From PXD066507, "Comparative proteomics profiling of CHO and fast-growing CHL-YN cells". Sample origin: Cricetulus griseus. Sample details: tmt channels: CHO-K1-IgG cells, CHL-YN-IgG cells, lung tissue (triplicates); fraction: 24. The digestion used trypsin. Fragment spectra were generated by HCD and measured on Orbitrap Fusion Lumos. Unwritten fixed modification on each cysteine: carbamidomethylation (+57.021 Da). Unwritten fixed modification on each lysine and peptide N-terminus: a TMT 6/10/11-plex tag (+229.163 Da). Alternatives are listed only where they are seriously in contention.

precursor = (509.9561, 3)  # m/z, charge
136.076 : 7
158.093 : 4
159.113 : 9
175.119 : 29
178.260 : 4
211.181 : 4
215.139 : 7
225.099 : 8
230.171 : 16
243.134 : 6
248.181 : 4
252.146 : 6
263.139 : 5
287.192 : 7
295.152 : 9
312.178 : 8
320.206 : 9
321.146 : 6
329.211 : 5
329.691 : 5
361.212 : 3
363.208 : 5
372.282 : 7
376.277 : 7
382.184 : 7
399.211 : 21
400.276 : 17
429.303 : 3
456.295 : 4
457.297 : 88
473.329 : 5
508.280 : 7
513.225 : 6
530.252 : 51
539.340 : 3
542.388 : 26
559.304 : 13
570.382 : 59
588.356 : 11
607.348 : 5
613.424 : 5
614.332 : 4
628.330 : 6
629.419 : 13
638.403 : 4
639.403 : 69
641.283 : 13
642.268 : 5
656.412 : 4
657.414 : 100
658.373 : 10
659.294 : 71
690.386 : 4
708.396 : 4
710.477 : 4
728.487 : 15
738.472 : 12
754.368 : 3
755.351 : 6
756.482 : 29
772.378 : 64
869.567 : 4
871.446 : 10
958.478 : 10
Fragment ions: {"175.119": "y1+", "312.178": "y2+", "399.211": "y3+", "530.252": "y4+", "659.294": "y5+", "772.378": "y6+", "871.446": "y7+", "958.478": "y8+", "287.192": "b1+", "400.276": "b2+", "457.297": "b3+", "570.382": "b4+", "657.414": "b5+", "756.482": "b6+", "869.567": "b7+", "158.093": "y1-NH3+", "295.152": "y2-NH3+", "382.184": "y3-NH3+", "513.225": "y4-NH3+", "641.283": "y5-H2O+", "642.268": "y5-NH3+", "321.146": "y5-H2O++", "754.368": "y6-H2O+", "755.351": "y6-NH3+", "639.403": "b5-H2O+", "738.472": "b6-H2O+", "372.282": "a2+", "429.303": "a3+", "542.388": "a4+", "629.419": "a5+", "728.487": "a6+", "215.139": "internal LE-CO", "225.099": "internal SH", "243.134": "internal LE", "230.171": "intact tag"}
Call: GLGISVLEMSHR
Probability correct: 99%
Modifications: only the fixed ones; Calculated monoisotopic mass: 1526.8442 Da; Precursor error: +1.5 ppm; Explained intensity: 83%; Cleavages seen: 11 of 11; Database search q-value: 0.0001; Taxon: Cricetulus griseus; Measured neutral mass: 1526.846 Da; Order not shown by the fragments: none